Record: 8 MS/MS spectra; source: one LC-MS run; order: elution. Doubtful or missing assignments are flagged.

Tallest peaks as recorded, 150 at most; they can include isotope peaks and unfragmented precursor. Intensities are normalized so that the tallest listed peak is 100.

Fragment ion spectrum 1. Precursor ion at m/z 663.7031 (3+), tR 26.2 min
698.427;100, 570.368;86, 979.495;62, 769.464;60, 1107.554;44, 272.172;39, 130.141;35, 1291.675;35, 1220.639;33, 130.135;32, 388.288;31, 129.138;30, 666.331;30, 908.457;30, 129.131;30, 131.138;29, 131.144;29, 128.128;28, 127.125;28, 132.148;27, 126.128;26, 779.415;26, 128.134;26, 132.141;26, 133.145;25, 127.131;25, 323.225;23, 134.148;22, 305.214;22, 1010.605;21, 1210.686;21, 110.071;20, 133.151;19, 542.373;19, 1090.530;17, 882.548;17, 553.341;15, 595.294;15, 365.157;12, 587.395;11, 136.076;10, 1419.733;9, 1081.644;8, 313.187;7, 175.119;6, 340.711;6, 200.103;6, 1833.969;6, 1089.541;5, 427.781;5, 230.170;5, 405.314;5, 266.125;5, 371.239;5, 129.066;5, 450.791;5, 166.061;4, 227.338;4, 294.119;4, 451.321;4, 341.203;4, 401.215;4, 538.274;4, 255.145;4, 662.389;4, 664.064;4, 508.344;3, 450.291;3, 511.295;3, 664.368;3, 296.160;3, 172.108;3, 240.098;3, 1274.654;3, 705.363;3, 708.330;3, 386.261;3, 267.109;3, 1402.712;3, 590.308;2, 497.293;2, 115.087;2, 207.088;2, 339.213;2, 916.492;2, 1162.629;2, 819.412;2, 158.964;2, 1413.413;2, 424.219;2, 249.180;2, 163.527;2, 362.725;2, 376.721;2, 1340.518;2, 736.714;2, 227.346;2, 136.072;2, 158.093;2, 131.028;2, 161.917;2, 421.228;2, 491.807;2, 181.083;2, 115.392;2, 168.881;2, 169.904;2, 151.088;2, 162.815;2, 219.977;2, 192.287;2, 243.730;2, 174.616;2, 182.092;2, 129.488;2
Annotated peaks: y1 +R 175.119, y2 +P 272.172, y3 +E 401.215, y4 +H 538.274, y5 +G 595.294, y6 +A 666.331, y7 +I 779.415, y8 +E 908.457, y9 +A 979.495, y10 +Q 1107.554, y11 +L 1220.639, y12 +A 1291.675, y13 +Q 1419.733, b2 +K[TMTpro]H 570.368, b3 +Q 698.427, b4 +A 769.464, b5 +L 882.548, b6 +Q 1010.605, b7 +A 1081.644, b8 +E 1210.686, y1-NH3 158.093, y2-NH3 255.145, y10-H2O 1089.541, y10-NH3 1090.530, y12-NH3 1274.654, y13-NH3 1402.712, b2-NH3 553.341, b3-H2O 2+ 340.711, b3-NH3 2+ 341.203, b4-NH3 2+ 376.721, b6-NH3 2+ 497.293, a1 405.314, a2 542.373, internal-AG 129.066, internal-QA-CO 172.108, internal-QA 200.103, internal-HQ 266.125, internal-HE 267.109, internal-QAL 313.187, Imm-H 110.071, tag ion 305.214, reporter 126.128, reporter 127.125, reporter 127.131, reporter 128.128, reporter 128.134, reporter 129.131, reporter 129.138, reporter 130.135, reporter 130.141, reporter 131.138, reporter 131.144, reporter 132.141, reporter 132.148, reporter 133.145, reporter 133.151, reporter 134.148
Suggested sequence: K[TMTpro]HQALQAEIAGHEPR - 99%
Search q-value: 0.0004

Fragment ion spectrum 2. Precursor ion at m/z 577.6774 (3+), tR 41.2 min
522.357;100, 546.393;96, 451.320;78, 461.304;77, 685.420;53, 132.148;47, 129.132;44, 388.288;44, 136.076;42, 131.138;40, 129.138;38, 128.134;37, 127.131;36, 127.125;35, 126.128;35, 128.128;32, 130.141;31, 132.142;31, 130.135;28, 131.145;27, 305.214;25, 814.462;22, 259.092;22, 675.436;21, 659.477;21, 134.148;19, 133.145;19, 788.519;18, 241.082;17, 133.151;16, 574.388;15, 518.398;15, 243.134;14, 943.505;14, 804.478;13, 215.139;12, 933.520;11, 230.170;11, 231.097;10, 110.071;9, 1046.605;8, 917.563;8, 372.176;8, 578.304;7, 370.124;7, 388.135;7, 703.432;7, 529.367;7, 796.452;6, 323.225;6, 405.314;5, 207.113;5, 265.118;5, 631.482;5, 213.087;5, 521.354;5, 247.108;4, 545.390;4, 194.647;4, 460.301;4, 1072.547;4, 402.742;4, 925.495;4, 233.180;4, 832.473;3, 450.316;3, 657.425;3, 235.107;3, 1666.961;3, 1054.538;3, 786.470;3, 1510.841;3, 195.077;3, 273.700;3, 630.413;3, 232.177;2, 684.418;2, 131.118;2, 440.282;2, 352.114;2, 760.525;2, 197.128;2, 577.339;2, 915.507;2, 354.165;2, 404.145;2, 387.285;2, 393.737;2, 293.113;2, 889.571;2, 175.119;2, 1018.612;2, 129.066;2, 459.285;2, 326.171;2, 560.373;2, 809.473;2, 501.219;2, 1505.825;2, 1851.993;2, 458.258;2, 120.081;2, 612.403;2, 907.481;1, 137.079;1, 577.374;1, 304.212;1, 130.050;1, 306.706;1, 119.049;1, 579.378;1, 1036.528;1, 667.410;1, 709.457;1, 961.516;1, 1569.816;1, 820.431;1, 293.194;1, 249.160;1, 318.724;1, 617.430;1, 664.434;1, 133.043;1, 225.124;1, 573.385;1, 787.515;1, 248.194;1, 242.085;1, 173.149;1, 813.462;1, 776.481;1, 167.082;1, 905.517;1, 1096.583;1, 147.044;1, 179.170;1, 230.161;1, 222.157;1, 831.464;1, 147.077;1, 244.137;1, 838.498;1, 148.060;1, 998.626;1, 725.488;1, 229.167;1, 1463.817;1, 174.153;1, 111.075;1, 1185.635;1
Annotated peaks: y1 +K[TMTpro] 451.320, y2 +A 522.357, y3 +Y 685.420, y4 +E 814.462, y5 +E 943.505, y6 +E 1072.547, y7 +I 1185.635, y8 2+ +K[TMTpro] 809.473, b2 +IK[TMTpro] 546.393, b2 2+ 273.700, b3 +I 659.477, b4 +E 788.519, b5 +E 917.563, b5 2+ 459.285, b6 +E 1046.605, y3-H2O 667.410, y4-H2O 796.452, y5-H2O 925.495, y6-H2O 1054.538, b2-NH3 529.367, a2 518.398, a3 631.482, a4 760.525, a5 889.571, a6 1018.612, internal-YA-CO 207.113, internal-IE-CO 215.139, internal-IE-H2O 225.124, internal-EE-CO 231.097, internal-YA 235.107, internal-EE-H2O 241.082, internal-IE 243.134, internal-EE 259.092, internal-EY-CO 265.118, internal-EY 293.113, internal-IEE-H2O 354.165, internal-EEE-H2O 370.124, internal-IEE 372.176, internal-EEE 388.135, internal-IEEE 501.219, internal-K[TMTpro]IE-H2O 657.425, internal-K[TMTpro]IE 675.436, internal-K[TMTpro]IEE 804.478, Imm-Y 136.076, tag ion 305.214, reporter 126.128, reporter 127.125, reporter 127.131, reporter 128.128, reporter 128.134, reporter 129.132, reporter 129.138, reporter 130.135, reporter 130.141, reporter 131.138, reporter 131.145, reporter 132.142, reporter 132.148, reporter 133.145, reporter 133.151, reporter 134.148, Imm-Y 13C 137.079, internal-EE-H2O 13C 242.085, internal-IE 13C 244.137
Suggested sequence: IK[TMTpro]IEEEYAK[TMTpro] - 99%
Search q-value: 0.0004
Protein's organism: Rattus norvegicus

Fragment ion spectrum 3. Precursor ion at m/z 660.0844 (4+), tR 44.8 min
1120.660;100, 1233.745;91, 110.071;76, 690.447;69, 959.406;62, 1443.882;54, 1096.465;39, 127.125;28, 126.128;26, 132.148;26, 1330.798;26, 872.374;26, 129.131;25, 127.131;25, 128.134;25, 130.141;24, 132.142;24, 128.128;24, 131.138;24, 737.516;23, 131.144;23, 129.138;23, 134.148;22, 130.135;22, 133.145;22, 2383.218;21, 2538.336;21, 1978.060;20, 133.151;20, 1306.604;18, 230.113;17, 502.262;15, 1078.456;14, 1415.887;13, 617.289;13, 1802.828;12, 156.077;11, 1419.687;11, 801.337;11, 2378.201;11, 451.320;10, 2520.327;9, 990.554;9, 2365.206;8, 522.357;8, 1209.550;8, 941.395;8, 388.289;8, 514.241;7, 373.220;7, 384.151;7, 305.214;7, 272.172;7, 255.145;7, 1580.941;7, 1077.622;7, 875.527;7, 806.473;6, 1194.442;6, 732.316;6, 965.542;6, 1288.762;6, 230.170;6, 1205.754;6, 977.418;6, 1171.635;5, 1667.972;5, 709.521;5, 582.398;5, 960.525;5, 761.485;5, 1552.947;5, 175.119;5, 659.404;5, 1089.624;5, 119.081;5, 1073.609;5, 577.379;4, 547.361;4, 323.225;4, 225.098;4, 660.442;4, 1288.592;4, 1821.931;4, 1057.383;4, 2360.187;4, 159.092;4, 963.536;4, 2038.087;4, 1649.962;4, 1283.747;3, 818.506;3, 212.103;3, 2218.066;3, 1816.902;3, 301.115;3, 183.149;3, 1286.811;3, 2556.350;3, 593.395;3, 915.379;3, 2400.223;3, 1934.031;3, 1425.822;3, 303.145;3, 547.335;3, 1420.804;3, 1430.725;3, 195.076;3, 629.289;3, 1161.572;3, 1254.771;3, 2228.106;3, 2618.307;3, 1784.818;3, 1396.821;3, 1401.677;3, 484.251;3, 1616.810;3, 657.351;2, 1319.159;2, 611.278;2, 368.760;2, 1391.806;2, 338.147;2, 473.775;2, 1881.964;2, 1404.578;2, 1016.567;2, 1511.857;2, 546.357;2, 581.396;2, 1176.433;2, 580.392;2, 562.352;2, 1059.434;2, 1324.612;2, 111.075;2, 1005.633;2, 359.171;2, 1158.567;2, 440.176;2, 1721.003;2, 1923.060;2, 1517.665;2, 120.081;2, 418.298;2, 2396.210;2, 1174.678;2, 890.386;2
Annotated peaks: y1 +R 175.119, y2 +P 272.172, y3 +T 373.220, y4 +E 502.262, y5 +D 617.289, y6 +D 732.316, y9 +SAS[Phospho] 1057.383, y10 +H 1194.442, y12 +PL 1404.578, y13 +L 1517.665, b1 +[TMTpro]-K[TMTpro] 737.516, b5 1005.633, b6 +D 1120.660, b7 +L 1233.745, b8 +P 1330.798, b9 +L 1443.882, b10 +H 1580.941, b11 +S 1667.972, y2-NH3 255.145, y4-H2O 484.251, y7-H3PO4 801.337, y8-H3PO4 872.374, y9-H3PO4 959.406, y10-H3PO4 1096.465, y10-H2O 1176.433, y11-H3PO4 1209.550, y12-H3PO4 1306.604, y13-H3PO4 1419.687, y18-H3PO4 1802.828, b11-H2O 1649.962, b12-H2O 1721.003, b14-H3PO4 1923.060, b15-H3PO4 2038.087, a1 709.521, a7 1205.754, a9 1415.887, a10 1552.947, parent 2+ 1319.159, internal-PGG 212.103, internal-HS 225.098, internal-PGGGD 384.151, Imm-H 110.071, tag ion 305.214, reporter 126.128, reporter 127.125, reporter 127.131, reporter 128.128, reporter 128.134, reporter 129.131, reporter 129.138, reporter 130.135, reporter 130.141, reporter 131.138, reporter 131.144, reporter 132.142, reporter 132.148, reporter 133.145, reporter 133.151, reporter 134.148, Imm-H 13C 111.075
Suggested sequence: [TMTpro]-K[TMTpro]PGGGDLPLHSAS[Phospho]DDETPR - 99%

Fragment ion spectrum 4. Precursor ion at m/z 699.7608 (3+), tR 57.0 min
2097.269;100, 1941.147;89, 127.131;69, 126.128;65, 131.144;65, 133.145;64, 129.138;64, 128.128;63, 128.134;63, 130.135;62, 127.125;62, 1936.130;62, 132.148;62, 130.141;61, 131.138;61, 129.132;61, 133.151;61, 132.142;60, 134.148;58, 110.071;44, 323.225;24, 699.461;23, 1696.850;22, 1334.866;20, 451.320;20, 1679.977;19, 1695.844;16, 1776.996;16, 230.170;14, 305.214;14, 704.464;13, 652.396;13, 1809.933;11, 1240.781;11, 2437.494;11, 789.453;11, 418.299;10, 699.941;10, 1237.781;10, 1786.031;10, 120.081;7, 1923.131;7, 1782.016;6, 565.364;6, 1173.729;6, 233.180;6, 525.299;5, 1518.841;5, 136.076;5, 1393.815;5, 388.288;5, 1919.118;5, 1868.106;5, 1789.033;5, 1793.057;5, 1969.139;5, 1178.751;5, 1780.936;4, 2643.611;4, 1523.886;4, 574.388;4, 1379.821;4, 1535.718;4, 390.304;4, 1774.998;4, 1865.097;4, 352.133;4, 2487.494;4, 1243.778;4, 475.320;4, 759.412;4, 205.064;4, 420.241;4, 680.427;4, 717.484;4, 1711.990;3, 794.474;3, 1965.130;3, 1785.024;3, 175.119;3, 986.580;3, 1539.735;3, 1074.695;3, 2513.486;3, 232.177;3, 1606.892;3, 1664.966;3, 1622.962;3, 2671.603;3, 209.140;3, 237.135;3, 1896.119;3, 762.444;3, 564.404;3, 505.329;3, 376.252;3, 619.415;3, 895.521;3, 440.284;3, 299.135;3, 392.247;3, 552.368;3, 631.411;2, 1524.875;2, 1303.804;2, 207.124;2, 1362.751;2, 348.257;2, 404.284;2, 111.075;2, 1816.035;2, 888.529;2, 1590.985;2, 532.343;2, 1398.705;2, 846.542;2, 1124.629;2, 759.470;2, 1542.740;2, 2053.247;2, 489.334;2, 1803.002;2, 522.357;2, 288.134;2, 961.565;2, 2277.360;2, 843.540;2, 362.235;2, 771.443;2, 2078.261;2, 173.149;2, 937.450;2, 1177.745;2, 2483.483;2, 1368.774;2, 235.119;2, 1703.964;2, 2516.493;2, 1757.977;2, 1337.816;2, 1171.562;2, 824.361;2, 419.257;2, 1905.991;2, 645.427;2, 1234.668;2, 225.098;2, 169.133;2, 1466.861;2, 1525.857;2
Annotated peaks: y1 +K[TMTpro] 451.320, y4 +PGV 704.464, y7 +TLR 1074.695, y9 +TQ 1303.804, y10 +Y 1466.861, y11 +G 1523.886, y11 2+ 762.444, y12 +V 1622.962, y13 +G 1679.977, b1 +[TMTpro]-I 418.299, b2 +G 475.320, b3 +V 574.388, b4 +G 631.411, b5 +Y 794.474, b6 +T 895.521, b8 +QT 1124.629, b10 +LR 1393.815, y5-NH3 843.540, a1 390.304, parent 2097.269, Imm-Y 136.076, tag ion 305.214, reporter 126.128, reporter 127.125, reporter 127.131, reporter 128.128, reporter 128.134, reporter 129.132, reporter 129.138, reporter 130.135, reporter 130.141, reporter 131.138, reporter 131.144, reporter 132.142, reporter 132.148, reporter 133.145, reporter 133.151, reporter 134.148
Suggested sequence: [TMTpro]-IGVGYTQTLRPGVK[TMTpro] - 90%
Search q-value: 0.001

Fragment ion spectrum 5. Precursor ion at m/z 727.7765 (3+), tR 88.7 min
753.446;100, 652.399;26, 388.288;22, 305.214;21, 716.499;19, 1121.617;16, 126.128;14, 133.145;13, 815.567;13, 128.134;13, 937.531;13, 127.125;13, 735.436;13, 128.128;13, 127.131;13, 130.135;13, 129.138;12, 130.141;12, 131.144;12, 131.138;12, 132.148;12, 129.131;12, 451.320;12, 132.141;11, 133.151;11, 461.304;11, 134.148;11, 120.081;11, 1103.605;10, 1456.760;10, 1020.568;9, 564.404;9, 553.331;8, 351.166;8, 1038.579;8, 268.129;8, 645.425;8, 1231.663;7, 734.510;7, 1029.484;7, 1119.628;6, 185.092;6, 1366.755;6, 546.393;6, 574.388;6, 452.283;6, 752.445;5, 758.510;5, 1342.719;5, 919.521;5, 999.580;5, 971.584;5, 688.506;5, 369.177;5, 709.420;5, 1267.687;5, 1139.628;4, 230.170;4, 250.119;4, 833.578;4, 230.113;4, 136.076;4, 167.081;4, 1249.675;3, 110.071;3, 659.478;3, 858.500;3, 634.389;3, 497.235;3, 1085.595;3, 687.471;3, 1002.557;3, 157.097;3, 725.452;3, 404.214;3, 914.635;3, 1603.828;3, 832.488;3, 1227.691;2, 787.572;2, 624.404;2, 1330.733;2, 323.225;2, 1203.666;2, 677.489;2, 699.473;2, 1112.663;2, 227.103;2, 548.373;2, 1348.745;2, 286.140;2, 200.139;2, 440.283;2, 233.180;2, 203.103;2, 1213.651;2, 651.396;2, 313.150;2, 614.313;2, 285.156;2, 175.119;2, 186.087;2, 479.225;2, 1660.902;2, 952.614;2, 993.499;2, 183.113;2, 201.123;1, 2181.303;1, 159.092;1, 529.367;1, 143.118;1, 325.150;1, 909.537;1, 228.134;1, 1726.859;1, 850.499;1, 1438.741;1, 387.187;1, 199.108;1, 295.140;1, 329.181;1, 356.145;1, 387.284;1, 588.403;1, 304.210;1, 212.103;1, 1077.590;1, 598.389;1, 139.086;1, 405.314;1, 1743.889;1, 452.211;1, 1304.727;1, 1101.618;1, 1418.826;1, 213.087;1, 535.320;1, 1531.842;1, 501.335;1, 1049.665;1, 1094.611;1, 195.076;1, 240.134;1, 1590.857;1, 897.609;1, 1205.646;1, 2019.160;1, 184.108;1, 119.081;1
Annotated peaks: none made
Suggested sequence: unassigned

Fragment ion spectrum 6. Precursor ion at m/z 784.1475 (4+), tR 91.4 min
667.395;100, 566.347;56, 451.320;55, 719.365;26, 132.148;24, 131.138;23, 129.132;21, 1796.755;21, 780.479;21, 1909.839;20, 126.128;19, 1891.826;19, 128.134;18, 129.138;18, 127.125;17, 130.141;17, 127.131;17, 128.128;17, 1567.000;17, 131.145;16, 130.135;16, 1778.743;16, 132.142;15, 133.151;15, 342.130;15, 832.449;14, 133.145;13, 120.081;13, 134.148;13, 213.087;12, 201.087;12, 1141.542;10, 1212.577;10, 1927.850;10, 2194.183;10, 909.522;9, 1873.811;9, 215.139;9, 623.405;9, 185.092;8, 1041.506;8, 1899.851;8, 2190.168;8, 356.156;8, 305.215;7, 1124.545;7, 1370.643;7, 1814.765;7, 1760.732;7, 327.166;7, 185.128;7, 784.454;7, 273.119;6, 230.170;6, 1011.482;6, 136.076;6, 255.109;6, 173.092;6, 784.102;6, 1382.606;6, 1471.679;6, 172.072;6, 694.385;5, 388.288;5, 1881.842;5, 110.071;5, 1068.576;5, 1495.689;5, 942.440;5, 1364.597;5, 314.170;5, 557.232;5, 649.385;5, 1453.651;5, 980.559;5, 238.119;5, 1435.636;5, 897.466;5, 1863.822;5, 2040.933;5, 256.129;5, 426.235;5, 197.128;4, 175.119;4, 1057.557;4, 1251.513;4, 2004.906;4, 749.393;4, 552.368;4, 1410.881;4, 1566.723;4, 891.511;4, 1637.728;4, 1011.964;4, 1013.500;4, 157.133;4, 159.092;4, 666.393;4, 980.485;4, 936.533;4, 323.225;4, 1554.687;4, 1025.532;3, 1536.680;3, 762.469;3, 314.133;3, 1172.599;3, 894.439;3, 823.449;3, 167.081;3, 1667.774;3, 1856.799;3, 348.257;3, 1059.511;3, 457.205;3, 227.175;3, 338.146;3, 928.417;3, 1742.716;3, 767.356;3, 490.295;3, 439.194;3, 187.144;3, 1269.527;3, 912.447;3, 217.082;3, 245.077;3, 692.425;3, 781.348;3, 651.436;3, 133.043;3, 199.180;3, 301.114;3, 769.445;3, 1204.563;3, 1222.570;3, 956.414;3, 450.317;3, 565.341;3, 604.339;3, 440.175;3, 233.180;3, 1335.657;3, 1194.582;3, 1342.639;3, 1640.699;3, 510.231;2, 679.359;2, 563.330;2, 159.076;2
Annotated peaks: y1 +K[TMTpro] 451.320, y2 +D 566.347, y3 +T 667.395, y4 +I 780.479, y5 +E 909.522, y6 +A 980.559, b2 +NG 172.072, b3 +T 273.119, b15 1640.699, b17 +SS 1814.765, b18 +L 1927.850, b19 +I 2040.933, y3-H2O 649.385, y4-H2O 762.469, y5-H2O 891.511, b3-H2O 255.109, b4-H2O 356.156, b5-H2O 457.205, b17-H2O 1796.755, b18-H2O 1909.839, b19-H2O 2+ 1011.964, a18 1899.851, internal-LA-CO 157.133, internal-GT 159.076, internal-TA 173.092, internal-LA 185.128, internal-TI-CO 187.144, internal-TI-H2O 197.128, internal-LI-CO 199.180, internal-AE 201.087, internal-TI 215.139, internal-TD 217.082, internal-LI 227.175, internal-LAE 314.170, Imm-H 110.071, Imm-F 120.081, Imm-C(cam) 133.043, Imm-Y 136.076, tag ion 305.215, reporter 126.128, reporter 127.125, reporter 127.131, reporter 128.128, reporter 128.134, reporter 129.132, reporter 129.138, reporter 130.135, reporter 130.141, reporter 131.138, reporter 131.145, reporter 132.142, reporter 132.148, reporter 133.145, reporter 133.151, reporter 134.148
Suggested sequence: NGTTTAC[Carbamidomethyl]YFGTIHTDSSLILAEITDK[TMTpro] - 90%
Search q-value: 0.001
Protein's organism: Rattus norvegicus

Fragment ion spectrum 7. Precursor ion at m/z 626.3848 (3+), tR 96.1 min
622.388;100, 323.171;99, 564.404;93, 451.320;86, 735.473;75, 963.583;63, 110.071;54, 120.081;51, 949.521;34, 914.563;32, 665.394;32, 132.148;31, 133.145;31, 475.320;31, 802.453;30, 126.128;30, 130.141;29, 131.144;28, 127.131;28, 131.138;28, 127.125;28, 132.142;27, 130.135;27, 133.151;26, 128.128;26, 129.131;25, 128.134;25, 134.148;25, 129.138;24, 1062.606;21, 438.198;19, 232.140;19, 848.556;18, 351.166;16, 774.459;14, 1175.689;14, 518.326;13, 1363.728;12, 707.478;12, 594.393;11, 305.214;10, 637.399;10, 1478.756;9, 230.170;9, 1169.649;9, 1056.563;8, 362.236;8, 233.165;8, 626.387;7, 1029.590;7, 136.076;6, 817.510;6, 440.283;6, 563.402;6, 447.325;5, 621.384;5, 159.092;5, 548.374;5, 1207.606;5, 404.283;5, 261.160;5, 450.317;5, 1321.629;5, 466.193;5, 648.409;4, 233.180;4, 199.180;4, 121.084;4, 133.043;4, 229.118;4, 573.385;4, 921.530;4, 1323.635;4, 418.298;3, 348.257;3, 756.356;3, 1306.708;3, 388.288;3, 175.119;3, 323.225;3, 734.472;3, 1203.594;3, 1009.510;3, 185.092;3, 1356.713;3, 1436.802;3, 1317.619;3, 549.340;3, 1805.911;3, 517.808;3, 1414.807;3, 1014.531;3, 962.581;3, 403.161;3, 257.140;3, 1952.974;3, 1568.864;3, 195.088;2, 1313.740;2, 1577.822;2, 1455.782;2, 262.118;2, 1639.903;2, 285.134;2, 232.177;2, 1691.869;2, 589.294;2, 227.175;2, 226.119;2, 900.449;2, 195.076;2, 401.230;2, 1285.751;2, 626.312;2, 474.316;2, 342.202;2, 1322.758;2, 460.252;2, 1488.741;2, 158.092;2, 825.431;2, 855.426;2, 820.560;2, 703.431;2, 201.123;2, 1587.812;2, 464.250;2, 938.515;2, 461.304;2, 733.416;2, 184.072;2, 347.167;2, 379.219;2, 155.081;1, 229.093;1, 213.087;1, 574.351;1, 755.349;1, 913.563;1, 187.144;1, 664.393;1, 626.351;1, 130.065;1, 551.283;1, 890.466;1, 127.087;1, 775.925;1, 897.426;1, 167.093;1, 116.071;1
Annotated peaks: y1 +K[TMTpro] 451.320, y2 +I 564.404, y5 +N[Ammonia-loss]GV 817.510, y6 +P 914.563, y7 +D 1029.590, b1 +[TMTpro]-G 362.236, b2 +L 475.320, b3 +F 622.388, b4 +I 735.473, b5 +I 848.556, b6 +D 963.583, b10 1313.740, a2 447.325, a3 594.393, a4 707.478, a5 820.560, a10 1285.751, parent 3+ 626.387, internal-DP-CO 185.092, internal-PN[Ammonia-loss] 195.076, internal-II-CO 199.180, internal-ID-CO 201.123, internal-DP 213.087, internal-II 227.175, internal-ID 229.118, internal-LF-CO 233.165, internal-LF 261.160, internal-IID 342.202, internal-PN[Ammonia-loss]GV 351.166, internal-PN[Ammonia-loss]GVI 464.250, Imm-F 120.081, tag ion 305.214, reporter 126.128, reporter 127.125, reporter 127.131, reporter 128.128, reporter 128.134, reporter 129.131, reporter 129.138, reporter 130.135, reporter 130.141, reporter 131.138, reporter 131.144, reporter 132.142, reporter 132.148, reporter 133.145, reporter 133.151, reporter 134.148, Imm-F 13C 121.084
Suggested sequence: [TMTpro]-GLFIIDPN[Ammonia-loss]GVIK[TMTpro] - 70%

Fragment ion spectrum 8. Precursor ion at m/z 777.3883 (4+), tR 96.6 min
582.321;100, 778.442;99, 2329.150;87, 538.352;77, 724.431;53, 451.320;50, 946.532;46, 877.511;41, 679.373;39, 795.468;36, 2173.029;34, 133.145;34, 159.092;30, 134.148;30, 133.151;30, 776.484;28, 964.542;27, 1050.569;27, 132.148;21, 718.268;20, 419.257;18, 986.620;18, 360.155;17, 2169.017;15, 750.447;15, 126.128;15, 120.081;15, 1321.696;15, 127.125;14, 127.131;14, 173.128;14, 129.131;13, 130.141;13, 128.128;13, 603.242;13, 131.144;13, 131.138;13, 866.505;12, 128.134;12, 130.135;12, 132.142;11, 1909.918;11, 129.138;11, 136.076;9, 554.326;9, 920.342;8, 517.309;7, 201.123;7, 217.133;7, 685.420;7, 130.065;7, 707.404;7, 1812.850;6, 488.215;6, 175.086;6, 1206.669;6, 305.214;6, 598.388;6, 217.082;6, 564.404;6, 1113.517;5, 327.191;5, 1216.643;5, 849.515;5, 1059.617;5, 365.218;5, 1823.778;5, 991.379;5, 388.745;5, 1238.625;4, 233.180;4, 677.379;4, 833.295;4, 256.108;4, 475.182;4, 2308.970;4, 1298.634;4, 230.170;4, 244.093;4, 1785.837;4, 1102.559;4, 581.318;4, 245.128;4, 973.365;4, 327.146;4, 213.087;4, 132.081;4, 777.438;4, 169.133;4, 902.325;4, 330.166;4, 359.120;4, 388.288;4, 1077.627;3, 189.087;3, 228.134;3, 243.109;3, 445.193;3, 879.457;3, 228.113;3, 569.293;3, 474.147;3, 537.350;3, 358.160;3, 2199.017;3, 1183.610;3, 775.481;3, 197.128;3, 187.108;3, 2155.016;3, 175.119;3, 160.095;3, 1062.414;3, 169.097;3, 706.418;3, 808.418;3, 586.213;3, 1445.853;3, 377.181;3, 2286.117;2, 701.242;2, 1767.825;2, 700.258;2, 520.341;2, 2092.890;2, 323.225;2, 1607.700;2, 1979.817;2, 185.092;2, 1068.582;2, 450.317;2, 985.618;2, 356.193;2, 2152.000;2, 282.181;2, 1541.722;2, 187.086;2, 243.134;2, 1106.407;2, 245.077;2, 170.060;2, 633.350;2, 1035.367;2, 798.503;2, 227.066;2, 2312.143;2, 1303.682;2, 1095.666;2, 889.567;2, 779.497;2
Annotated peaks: y1 +K[TMTpro] 451.320, y2 +S 538.352, y3 +W 724.431, y4 +A 795.468, y5 +A 866.505, y6 +W[Oxidation] 1068.582, y7 +D 1183.610, y8 +D 1298.634, y10 +DQ 1541.722, y12 +PF 1785.837, b1 +[TMTpro]-N 419.257, b2 +Y 582.321, b3 +P 679.373, b5 +VV 877.511, b6 +S 964.542, b7 +I 1077.627, b8 +E 1206.669, b9 +D 1321.696, y2-H2O 520.341, y3-H2O 706.418, y3-NH3 707.404, y6-H2O 1050.569, y12-H2O 1767.825, b6-H2O 946.532, b7-H2O 1059.617, b9-H2O 1303.682, a2 554.326, a5 849.515, internal-VS-H2O 169.097, internal-PV-CO 169.133, internal-SI-CO 173.128, internal-DP-CO 185.092, internal-VS 187.108, internal-PV 197.128, internal-SI 201.123, internal-DP 213.087, internal-ED-CO 217.082, internal-PF-CO 217.133, internal-ED-H2O 227.066, internal-IE 243.134, internal-DQ 244.093, internal-ED 245.077, internal-PF 245.128, internal-SIE 330.166, internal-IED 358.160, internal-DQD 359.120, internal-DPF 360.155, internal-SIED 445.193, internal-DQDD 474.147, internal-DPFD 475.182, internal-PFDQ 488.215, internal-PFDQD 603.242, internal-PFDQDD 718.268, Imm-F 120.081, Imm-Y 136.076, Imm-W 159.092, tag ion 305.214, reporter 126.128, reporter 127.125, reporter 127.131, reporter 128.128, reporter 128.134, reporter 129.131, reporter 129.138, reporter 130.135, reporter 130.141, reporter 131.138, reporter 131.144, reporter 132.142, reporter 132.148, reporter 133.145, reporter 133.151, reporter 134.148, Imm-W 13C 160.095
Suggested sequence: [TMTpro]-NYPVVSIEDPFDQDDW[Oxidation]AAWSK[TMTpro] - 75%

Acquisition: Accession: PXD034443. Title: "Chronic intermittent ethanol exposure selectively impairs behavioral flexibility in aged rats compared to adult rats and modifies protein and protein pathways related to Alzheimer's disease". The sample originates from Rattus norvegicus. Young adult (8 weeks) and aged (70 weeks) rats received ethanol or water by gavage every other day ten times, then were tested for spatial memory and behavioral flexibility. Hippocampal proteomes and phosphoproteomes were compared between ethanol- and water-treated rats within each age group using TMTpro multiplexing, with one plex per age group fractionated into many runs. Sample conditions: material: hippocampus; time: young adult (8 weeks old at start); tmt mix: ethanol gavage and water gavage rats; fraction: 20. The proteins underwent trypsin digestion. The instrument was Q Exactive HF.